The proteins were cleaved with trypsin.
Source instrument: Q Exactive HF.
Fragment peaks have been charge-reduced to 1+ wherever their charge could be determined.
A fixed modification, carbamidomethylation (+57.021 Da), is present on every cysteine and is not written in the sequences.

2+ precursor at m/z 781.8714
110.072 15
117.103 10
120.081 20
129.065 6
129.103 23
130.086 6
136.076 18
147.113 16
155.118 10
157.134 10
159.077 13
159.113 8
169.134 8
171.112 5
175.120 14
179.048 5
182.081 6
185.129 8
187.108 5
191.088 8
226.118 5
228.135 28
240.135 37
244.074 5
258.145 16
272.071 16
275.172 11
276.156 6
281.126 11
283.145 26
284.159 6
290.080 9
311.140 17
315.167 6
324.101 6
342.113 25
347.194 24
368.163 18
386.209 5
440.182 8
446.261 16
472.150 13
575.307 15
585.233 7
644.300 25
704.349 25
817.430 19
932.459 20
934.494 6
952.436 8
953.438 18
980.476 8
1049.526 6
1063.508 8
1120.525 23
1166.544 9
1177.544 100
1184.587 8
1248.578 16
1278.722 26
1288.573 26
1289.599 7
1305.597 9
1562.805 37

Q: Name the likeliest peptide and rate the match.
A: ASVQGGMDIEEVAEK 0.99

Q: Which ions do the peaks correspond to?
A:
- y(1), 147.113
- y(2), 276.156
- y(3), 347.194
- y(4), 446.261
- y(5), 575.307
- y(6), 704.349
- y(7), 817.430
- y(8), 932.459
- y(9), 1063.508
- y(10), 1120.525
- y(11), 1177.544
- y(12), 1305.597
- b(2), 159.077
- b(3), 258.145
- b(4), 386.209
- y(1)-H2O, 129.103
- y(1)-NH3, 130.086
- y(12)-NH3, 1288.573
- y(12)-H2O++, 644.300
- b(3)-H2O, 240.135
- int SV-CO, 159.113
- int VA, 171.112
- int SV, 187.108
- int VQ, 228.135
- int SVQ, 315.167